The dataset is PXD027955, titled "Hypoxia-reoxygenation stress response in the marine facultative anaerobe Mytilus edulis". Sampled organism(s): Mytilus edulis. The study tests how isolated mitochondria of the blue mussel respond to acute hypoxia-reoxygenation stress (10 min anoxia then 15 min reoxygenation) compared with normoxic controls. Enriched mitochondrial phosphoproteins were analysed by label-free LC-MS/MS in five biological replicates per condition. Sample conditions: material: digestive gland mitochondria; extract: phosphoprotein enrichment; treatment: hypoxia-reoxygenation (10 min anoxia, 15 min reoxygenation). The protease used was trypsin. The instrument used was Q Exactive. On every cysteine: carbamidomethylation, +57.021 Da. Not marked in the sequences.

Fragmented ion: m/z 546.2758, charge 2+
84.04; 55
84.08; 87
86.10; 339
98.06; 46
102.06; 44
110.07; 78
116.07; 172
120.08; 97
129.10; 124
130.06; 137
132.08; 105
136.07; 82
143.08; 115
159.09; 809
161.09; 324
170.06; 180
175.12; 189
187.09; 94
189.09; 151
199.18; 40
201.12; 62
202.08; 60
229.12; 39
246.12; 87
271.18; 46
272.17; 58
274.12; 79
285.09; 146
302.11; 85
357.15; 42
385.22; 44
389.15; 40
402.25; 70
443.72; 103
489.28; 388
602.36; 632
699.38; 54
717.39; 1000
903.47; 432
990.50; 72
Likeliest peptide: TSWDLSNIR (almost certain, 99%)
Formula: C47H74N14O16
Theoretical neutral mass: 1090.5407 Da
Precursor mass error: -3.4 ppm
Share of listed intensity explained: 76%
Bonds covered: 7 of 8
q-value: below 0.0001
Observed mass: 1090.537 Da
Order not shown by the fragments: N7-I8
Assigned peaks: 86.10 is imm L/I, 159.09 is imm W, 161.09 is a2, 175.12 is y1, 189.09 is b2, 201.12 is internal-LS, 202.08 is internal-SN, 229.12 is internal-DL, 246.12 is internal-SW-CO, 271.18 is y2-NH3, 274.12 is internal-SW, 302.11 is internal-WD, 357.15 is b3-H2O, 385.22 is y3-NH3, 389.15 is internal-SWD, 402.25 is y3, 443.72 is y7-NH3++, 489.28 is y4, 602.36 is y5, 699.38 is y6-H2O, 717.39 is y6, 903.47 is y7, 990.50 is y8